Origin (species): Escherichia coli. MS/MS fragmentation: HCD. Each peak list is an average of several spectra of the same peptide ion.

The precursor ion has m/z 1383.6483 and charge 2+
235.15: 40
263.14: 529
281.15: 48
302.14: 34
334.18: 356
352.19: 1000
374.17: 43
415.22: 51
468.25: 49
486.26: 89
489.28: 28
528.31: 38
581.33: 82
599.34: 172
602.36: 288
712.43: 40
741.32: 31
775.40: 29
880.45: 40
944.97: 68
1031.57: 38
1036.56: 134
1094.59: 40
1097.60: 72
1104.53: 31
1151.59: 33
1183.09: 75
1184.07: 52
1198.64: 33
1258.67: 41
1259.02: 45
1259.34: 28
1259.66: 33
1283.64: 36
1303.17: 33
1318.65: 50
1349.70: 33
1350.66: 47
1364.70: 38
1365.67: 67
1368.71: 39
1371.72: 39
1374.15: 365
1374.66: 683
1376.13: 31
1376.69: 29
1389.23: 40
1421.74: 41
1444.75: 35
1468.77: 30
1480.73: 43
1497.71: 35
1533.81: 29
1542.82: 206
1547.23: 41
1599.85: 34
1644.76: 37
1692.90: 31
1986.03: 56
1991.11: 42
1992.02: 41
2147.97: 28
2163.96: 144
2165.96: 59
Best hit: EAAESLFEN(deam)LFFSEDRYDLSAVGR
Est. probability: 0.90
Elemental formula: C123H180N30O43; Calculated monoisotopic mass: 2765.2821 Da; Taxon: Escherichia coli
Peak assignments:
235.15: 40 ?
263.14: 529 ?
281.15: 48 ?
302.14: 34 ?
334.18: 356 ?
352.19: 1000 ?
374.17: 43 ?
415.22: 51 ?
468.25: 49 ?
486.26: 89 ?
489.28: 28 y5
528.31: 38 ?
581.33: 82 ?
599.34: 172 ?
602.36: 288 y6
712.43: 40 ?
741.32: 31 ?
775.40: 29 ?
880.45: 40 y8
944.97: 68 ?
1031.57: 38 ?
1036.56: 134 y9
1094.59: 40 ?
1097.60: 72 ?
1104.53: 31 ?
1151.59: 33 y10
1183.09: 75 ?
1184.07: 52 ?
1198.64: 33 ?
1258.67: 41 ?
1259.02: 45 ?
1259.34: 28 ?
1259.66: 33 ?
1283.64: 36 y22^2
1303.17: 33 ?
1318.65: 50 ?
1349.70: 33 ?
1350.66: 47 y12-17
1364.70: 38 ?
1365.67: 67 ?
1368.71: 39 ?
1371.72: 39 ?
1374.15: 365 ?
1374.66: 683 precursor-18^2
1376.13: 31 ?
1376.69: 29 ?
1389.23: 40 ?
1421.74: 41 ?
1444.75: 35 ?
1468.77: 30 ?
1480.73: 43 ?
1497.71: 35 y13-17
1533.81: 29 ?
1542.82: 206 ?
1547.23: 41 ?
1599.85: 34 ?
1644.76: 37 y14-17
1692.90: 31 ?
1986.03: 56 ?
1991.11: 42 ?
1992.02: 41 ?
2147.97: 28 b18-17
2163.96: 144 ?
2165.96: 59 y18